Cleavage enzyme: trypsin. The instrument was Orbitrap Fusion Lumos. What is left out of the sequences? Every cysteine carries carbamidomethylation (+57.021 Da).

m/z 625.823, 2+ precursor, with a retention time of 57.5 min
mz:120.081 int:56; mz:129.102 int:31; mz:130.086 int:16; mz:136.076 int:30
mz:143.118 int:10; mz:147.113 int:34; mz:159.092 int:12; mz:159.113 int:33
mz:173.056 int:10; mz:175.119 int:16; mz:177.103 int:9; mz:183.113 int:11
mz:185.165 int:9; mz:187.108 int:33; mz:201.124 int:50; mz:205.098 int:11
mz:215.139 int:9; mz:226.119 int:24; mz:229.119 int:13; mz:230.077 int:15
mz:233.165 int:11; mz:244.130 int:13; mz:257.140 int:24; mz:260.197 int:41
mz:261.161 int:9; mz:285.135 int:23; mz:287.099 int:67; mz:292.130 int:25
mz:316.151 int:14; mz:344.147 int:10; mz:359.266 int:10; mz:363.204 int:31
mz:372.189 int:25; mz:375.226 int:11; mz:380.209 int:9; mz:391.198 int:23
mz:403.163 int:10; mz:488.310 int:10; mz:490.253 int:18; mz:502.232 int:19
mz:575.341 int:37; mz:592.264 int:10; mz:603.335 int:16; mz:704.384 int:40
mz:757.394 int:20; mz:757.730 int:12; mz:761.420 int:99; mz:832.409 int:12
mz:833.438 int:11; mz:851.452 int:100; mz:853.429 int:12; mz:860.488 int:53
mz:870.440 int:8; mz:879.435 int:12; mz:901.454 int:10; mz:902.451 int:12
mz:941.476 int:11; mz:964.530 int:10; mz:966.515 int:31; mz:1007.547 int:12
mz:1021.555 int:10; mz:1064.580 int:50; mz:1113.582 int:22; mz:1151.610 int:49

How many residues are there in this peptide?
The peptide is 12 residues long.

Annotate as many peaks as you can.
y1 +K (147.113); y2 +L (260.197); y3 +D (375.226); y4 +N(+0.98) (490.253); y5 +L (603.335); y6 +T (704.384); y7 +F (851.452); y8 +I (964.530); y9 +G (1021.555); b2 +DG (173.056); b3 +G (230.077); b4 +G (287.099); y1-H2O (129.102); y1-NH3 (130.086); y7-H2O (833.438); LN(+0.98)D internal (344.147); immonium F (120.081)

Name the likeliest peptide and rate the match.
1. DGGGIFTLN(+0.98)DLK | 99%

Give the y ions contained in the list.
y1, y2, y3, y4, y5, y6, y7, y8 and y9.

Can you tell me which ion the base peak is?
m/z 851.452 represents y7, namely the last 7 residues (FTLNDLK), charge 1+.

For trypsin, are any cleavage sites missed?
It has none.